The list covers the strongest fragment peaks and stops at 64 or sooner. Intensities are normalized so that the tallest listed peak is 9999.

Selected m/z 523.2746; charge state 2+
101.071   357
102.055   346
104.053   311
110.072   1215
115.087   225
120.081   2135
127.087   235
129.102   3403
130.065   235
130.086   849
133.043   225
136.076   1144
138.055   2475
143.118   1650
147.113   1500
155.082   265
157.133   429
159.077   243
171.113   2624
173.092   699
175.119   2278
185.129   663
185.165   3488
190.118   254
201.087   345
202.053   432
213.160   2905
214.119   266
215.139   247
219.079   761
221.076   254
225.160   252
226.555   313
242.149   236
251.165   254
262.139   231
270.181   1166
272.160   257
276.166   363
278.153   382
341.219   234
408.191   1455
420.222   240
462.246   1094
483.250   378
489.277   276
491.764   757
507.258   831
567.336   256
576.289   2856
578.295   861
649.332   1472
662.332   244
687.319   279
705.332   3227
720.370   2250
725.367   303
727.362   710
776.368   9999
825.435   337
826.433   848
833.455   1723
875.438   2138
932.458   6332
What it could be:
1. LGVAENWTR, probability 99%
Modified residues: none | Molecular formula: C46H72N14O14 | Error: -0.6 ppm | Explained intensity: 48% | Cleavages seen: 8 of 8 | Protein match: Probable peptidyl-tRNA hydrolase (Ptrh1, Q8BW00) | Location: 50-58 | Organism: Mus musculus | Neutral mass: 1044.535 Da | Order not fixed by the main ion series: none
Explained peaks: 102.055 -> E immonium; 143.118 -> a2; 171.113 -> b2; 173.092 -> AE-CO internal; 175.119 -> y1; 201.087 -> AE internal; 270.181 -> b3; 276.166 -> y2; 341.219 -> b4; 462.246 -> y3; 576.289 -> y4; 687.319 -> y5-H2O; 705.332 -> y5; 776.368 -> y6; 875.438 -> y7; 932.458 -> y8

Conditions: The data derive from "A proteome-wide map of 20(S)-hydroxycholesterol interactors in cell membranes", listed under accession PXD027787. This one is from Mus musculus. A biotinylated, photoreactive chemoproteomics probe mimicking the osteogenic oxysterol 20(S)-hydroxycholesterol was used to map its protein interactors in membranes of living mouse fibroblasts. Probe pulldowns with competition by 20(S)-hydroxycholesterol and related sterols were quantified by TMT multiplexing or label-free analysis. Recorded for this sample: strain: NIH3T3; material: cell lysate; extract: biotinylated 20(S)-hydroxycholesterol probe pulldown. Proteolytic enzyme: trypsin. Fragmentation = HCD.